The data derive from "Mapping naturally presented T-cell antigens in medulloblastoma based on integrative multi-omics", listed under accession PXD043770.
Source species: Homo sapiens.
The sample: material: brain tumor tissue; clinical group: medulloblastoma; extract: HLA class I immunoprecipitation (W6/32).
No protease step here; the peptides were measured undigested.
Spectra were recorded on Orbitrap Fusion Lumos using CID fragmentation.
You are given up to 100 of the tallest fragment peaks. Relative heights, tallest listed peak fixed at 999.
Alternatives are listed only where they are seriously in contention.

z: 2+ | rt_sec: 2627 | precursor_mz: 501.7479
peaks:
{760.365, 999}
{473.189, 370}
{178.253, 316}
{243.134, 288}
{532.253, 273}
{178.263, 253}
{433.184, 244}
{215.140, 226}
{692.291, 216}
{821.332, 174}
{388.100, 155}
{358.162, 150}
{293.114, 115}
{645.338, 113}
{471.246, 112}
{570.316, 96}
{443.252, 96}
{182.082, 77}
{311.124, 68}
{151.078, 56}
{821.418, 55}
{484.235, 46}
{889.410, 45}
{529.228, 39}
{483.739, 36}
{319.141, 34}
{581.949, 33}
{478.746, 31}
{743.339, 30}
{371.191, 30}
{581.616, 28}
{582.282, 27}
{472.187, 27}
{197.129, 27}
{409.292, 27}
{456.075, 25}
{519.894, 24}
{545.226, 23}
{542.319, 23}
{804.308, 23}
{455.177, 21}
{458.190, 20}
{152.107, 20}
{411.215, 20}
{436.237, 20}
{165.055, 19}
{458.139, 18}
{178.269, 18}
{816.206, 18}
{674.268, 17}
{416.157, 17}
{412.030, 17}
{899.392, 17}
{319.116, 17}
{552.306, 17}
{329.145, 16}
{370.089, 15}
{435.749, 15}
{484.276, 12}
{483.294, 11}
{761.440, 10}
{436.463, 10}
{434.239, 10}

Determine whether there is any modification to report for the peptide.
The answer is no.

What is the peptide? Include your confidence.
LEDLVNHY
Estimated probability: 0.99

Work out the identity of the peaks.
y1 = 182.082, a2 = 215.140, b2 = 243.134, y2 = 319.141, b3 = 358.162, b7^2+ = 411.215, y3-NH3 = 416.157, y3 = 433.184, a4 = 443.252, b4 = 471.246, y4 = 532.253, a5 = 542.319, b5-H2O = 552.306, b5 = 570.316, y5 = 645.338, y6-NH3 = 743.339, y6 = 760.365, b7 = 821.418, y7 = 889.410
Likely interfering peptide: NDVEAYEY, 2+, precursor 501.71. Ions: y2 = 311.124, b3 = 329.145, b4 = 458.190, b5 = 529.228, y4 = 545.226, y5 = 674.268, b6 = 692.291, b7 = 821.332